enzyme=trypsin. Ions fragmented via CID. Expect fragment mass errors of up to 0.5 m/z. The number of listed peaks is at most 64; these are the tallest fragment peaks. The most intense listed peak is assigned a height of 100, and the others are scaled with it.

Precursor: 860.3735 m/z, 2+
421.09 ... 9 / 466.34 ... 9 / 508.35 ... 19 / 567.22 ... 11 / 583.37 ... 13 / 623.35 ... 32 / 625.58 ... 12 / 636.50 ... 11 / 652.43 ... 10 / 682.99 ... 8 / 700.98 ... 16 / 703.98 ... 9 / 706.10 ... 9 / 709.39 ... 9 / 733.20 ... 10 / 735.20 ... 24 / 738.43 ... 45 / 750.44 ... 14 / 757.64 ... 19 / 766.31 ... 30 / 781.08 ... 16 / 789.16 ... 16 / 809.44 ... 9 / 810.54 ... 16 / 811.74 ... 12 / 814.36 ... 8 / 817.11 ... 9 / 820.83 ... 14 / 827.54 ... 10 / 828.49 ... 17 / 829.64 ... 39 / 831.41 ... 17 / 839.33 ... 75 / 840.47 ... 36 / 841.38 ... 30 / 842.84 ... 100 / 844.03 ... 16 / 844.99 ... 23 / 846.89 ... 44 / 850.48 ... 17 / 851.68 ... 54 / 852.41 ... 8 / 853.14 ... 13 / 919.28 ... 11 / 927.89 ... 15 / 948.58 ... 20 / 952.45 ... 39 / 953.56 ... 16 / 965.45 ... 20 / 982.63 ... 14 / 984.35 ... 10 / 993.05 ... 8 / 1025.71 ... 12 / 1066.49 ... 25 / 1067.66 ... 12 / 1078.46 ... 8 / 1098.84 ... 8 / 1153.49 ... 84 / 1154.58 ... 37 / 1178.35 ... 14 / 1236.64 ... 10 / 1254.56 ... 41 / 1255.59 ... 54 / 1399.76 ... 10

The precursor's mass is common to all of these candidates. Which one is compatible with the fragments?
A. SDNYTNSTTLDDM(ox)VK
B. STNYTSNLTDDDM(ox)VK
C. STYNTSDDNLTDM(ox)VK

Option B. A count of matched b and y ions gives 5 for A, 14 for B and 8 for C.

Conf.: 99%
Labelled peaks: 1153.49 is y10; 839.33 is y7; 851.68 is precursor-H2O^2+; 738.43 is y6; 1254.56 is y11; 952.45 is y8; 1154.58 is y10 isotope; 840.47 is y7 isotope; 623.35 is y5; 766.31 is y13^2+; 1066.49 is y9; 965.45 is b9-NH3; 508.35 is y4; 953.56 is y8 isotope; 1067.66 is y9 isotope; 567.22 is b5; 817.11 is y14^2+; 709.39 is y12^2+; 466.34 is b4